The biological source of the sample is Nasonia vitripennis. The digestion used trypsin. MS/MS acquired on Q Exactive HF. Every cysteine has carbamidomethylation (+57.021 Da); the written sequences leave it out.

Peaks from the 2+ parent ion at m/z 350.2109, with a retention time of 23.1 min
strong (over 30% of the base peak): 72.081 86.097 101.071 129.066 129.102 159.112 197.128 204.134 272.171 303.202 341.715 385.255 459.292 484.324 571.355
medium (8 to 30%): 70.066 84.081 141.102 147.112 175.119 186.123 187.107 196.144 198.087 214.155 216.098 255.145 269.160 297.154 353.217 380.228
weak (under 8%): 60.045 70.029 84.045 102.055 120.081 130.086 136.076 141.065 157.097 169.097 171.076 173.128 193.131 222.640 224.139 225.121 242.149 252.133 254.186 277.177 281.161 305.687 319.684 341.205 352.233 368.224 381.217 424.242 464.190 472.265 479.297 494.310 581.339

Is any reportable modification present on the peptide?
None to report.

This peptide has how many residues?
Number of residues: 7.

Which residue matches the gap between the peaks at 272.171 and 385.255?
Gap: 113.084 | Match: leucine or isoleucine (L/I) | Residue mass: 113.084

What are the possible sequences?
GASVIPR - very strong, 99%

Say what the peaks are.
{"175.12": "y1 +R", "272.17": "y2 +P", "385.26": "y3 +I", "484.32": "y4 +V", "571.36": "y5 +S", "129.07": "b2 +GA", "216.10": "b3 +S", "255.15": "y2-NH3", "368.22": "y3-NH3", "277.18": "y5-H2O 2+", "198.09": "b3-H2O", "297.15": "b4-H2O", "101.07": "a2", "341.21": "p-H2O 2+", "159.11": "internal SV-CO", "169.10": "internal SV-H2O", "187.11": "internal SV", "60.05": "immonium S", "70.07": "immonium P", "72.08": "immonium V", "86.10": "immonium L/I"}

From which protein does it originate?
Cytosol aminopeptidase domain-containing protein (A0A7M7M2T3), residues 303 to 309 (shared; other genes: 3).

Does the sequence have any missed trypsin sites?
No, none.

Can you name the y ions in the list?
y1, y2, y3, y4 and y5.

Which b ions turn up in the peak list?
b2 and b3.